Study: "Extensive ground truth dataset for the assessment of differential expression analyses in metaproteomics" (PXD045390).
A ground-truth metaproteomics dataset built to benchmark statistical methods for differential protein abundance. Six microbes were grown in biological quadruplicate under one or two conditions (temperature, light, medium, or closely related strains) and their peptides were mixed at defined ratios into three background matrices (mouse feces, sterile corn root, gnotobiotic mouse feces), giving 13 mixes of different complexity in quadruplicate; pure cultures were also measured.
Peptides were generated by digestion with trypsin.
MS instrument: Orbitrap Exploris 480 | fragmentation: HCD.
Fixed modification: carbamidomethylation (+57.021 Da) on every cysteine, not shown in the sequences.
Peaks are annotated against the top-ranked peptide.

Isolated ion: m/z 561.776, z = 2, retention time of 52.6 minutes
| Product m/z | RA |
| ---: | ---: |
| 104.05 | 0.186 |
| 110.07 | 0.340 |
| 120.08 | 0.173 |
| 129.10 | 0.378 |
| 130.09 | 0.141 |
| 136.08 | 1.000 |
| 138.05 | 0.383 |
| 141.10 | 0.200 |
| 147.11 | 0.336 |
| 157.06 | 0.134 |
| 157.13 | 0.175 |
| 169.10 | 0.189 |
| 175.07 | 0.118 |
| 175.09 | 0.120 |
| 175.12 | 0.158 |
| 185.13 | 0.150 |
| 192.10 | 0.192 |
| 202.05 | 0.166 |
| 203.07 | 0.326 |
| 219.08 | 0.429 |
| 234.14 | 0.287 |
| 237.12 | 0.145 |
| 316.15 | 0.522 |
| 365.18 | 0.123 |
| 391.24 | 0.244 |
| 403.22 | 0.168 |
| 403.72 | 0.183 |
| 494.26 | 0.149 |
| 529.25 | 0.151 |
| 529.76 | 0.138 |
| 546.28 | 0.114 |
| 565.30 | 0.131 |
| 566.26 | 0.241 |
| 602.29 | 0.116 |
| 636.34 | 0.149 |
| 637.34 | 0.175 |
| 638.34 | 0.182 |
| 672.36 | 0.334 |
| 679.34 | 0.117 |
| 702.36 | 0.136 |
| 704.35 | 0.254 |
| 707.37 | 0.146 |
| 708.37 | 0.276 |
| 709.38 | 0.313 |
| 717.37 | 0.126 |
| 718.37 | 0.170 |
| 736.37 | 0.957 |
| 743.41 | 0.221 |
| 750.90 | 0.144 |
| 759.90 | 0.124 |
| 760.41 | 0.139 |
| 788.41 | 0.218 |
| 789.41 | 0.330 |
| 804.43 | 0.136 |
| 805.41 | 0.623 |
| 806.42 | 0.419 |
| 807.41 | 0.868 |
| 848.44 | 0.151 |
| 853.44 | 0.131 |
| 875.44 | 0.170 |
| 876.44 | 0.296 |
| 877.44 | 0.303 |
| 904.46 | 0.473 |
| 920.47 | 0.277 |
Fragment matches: 147.11 (y1); 566.26 (y5); 679.34 (y6); 736.37 (y7); 807.41 (y8); 203.07 (b2); 316.15 (b3); 129.10 (y1-H2O); 130.09 (y1-NH3); 672.36 (y7-CH4SO); 743.41 (y8-CH4SO); 175.07 (a2); 104.05 (immonium M)
Candidates, best first:
- SDLAGIM[Oxidation]ASNK - confident
Molecular formula: C45H79N13O18S | Calculated mass: 1121.5387 Da | Explained intensity: 29% | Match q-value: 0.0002 | Measured neutral mass: 1121.537 Da
Likely also present: YTGRPAAASPATGLMSK [z=3] - 234.14 (y2); 365.18 (y3); 636.34 (y6); 707.37 (y7); 717.37 (b7); 788.41 (b8); 804.43 (y8); 875.44 (b9)